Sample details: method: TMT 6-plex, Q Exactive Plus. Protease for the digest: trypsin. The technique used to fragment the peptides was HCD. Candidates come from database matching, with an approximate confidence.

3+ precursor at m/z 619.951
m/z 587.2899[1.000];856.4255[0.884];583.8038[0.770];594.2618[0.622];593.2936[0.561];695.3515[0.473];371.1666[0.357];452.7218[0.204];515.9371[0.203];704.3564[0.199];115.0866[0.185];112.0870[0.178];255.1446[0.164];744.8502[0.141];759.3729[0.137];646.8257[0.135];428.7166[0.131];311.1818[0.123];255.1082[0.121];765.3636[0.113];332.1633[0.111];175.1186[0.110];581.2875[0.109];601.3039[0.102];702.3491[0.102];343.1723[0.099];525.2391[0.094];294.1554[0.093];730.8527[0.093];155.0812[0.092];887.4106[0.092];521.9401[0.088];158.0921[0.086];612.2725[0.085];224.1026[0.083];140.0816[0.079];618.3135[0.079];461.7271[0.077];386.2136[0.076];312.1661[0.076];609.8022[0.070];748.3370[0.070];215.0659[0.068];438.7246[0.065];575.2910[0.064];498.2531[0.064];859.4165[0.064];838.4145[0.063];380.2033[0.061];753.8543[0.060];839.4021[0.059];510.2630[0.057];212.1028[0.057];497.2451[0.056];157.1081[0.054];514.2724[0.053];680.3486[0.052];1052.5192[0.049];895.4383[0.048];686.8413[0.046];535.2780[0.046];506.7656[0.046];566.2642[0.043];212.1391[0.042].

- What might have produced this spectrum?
  (ac)-GDRPGS(ph)PGRPGTSQGGPR
Conf.: very high

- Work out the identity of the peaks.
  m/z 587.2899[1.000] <precursor-H3PO4^3>;856.4255[0.884] <y9>;583.8038[0.770] <y12^2>;594.2618[0.622] <b6-H3PO4>;593.2936[0.561] <n/a>;695.3515[0.473] <y15-H3PO4^2>;371.1666[0.357] <b3>;452.7218[0.204] <b9-H3PO4^2>;515.9371[0.203] <n/a>;704.3564[0.199] <n/a>;115.0866[0.185] <n/a>;112.0870[0.178] <imm. R-NH3>;255.1446[0.164] <y2-NH3>;744.8502[0.141] <b16-H3PO4^2>;759.3729[0.137] <y8>;646.8257[0.135] <y14-H3PO4^2>;428.7166[0.131] <y9^2>;311.1818[0.123] <y3-H2O>;255.1082[0.121] <n/a>;765.3636[0.113] <n/a>;332.1633[0.111] <n/a>;175.1186[0.110] <y1>;581.2875[0.109] <n/a>;601.3039[0.102] <y6>;702.3491[0.102] <y7>;343.1723[0.099] <a3>;525.2391[0.094] <b5>;294.1554[0.093] <n/a>;730.8527[0.093] <n/a>;155.0812[0.092] <PG internal>;887.4106[0.092] <n/a>;521.9401[0.088] <n/a>;158.0921[0.086] <y1-NH3>;612.2725[0.085] <n/a>;224.1026[0.083] <n/a>;140.0816[0.079] <n/a>;618.3135[0.079] <y13-H3PO4^2>;461.7271[0.077] <n/a>;386.2136[0.076] <y4>;312.1661[0.076] <y3-NH3>;609.8022[0.070] <n/a>;748.3370[0.070] <b8-H3PO4>;215.0659[0.068] <b2>;438.7246[0.065] <n/a>;575.2910[0.064] <y12-NH3^2>;498.2531[0.064] <y10-NH3^2>;859.4165[0.064] <n/a>;838.4145[0.063] <y9-H2O>;380.2033[0.061] <n/a>;753.8543[0.060] <n/a>;839.4021[0.059] <y9-NH3>;510.2630[0.057] <n/a>;212.1028[0.057] <GGP internal>;497.2451[0.056] <y5-NH3>;157.1081[0.054] <y1-H2O>;514.2724[0.053] <y5>;680.3486[0.052] <n/a>;1052.5192[0.049] <y11-NH3>;895.4383[0.048] <n/a>;686.8413[0.046] <n/a>;535.2780[0.046] <y11^2>;506.7656[0.046] <y10^2>;566.2642[0.043] <n/a>;212.1391[0.042] <n/a>.

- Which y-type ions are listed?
  y1, y4, y5, y6, y7, y8, y9, y10, y11 and y12.

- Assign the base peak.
  m/z 587.2899 is identified as precursor-H3PO4^3, representing the whole peptide after loss of phosphoric acid.

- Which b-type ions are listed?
  b2, b3 and b5.

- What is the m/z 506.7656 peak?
  mz=506.7656; ion=y10^2; description=the last 10 residues (RPGTSQGGPR), charge 2+